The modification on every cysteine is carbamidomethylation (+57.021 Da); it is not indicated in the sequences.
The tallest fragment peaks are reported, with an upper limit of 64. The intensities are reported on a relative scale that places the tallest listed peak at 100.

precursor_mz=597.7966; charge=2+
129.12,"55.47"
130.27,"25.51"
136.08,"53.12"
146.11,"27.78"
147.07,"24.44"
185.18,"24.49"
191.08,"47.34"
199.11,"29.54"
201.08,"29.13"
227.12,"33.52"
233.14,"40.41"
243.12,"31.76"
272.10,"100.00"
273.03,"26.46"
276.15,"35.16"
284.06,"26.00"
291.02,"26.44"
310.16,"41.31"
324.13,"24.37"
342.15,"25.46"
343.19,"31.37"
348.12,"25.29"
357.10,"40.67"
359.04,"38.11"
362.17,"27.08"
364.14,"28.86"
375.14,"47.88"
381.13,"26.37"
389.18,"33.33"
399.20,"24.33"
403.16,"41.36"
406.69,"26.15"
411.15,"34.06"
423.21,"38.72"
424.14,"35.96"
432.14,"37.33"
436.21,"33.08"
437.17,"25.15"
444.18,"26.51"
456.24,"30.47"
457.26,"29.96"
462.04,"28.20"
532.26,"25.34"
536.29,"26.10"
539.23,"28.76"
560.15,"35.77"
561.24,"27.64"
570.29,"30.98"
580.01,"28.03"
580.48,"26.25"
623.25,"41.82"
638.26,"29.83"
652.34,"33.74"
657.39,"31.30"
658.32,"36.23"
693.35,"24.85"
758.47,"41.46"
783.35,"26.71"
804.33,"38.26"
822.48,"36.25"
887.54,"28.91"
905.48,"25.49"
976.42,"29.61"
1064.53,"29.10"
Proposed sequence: MSATFSFLYK
Probability: 99%
Competing matches: n/a
PTMs: none; Elemental formula: C57H83N11O15S; Theoretical neutral mass: 1193.5791 Da; Precursor error: -0.4 ppm; Share of listed intensity explained: 26%; Backbone bonds with an ion: 8 of 9; Protein match: SMP-30/Gluconolaconase/LRE-like region (Tery_1771, Q114P3)
Assigned peaks: 310.16 y2; 423.21 y3; 570.29 y4; 657.39 y5; 804.33 y6; 905.48 y7; 976.42 y8; 532.26 y9^2; 129.12 y1-H2O; 201.08 b2-H2O; 272.10 b3-H2O; 191.08 a2; 136.08 immonium Y

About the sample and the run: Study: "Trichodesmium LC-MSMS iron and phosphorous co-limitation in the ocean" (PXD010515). Sample organism: Trichodesmium erythraeum IMS101. Sample details: strain: IMS101. The digestion used trypsin. The mass spectrometer was Orbitrap Fusion. Fragment tolerance: 0.5 m/z.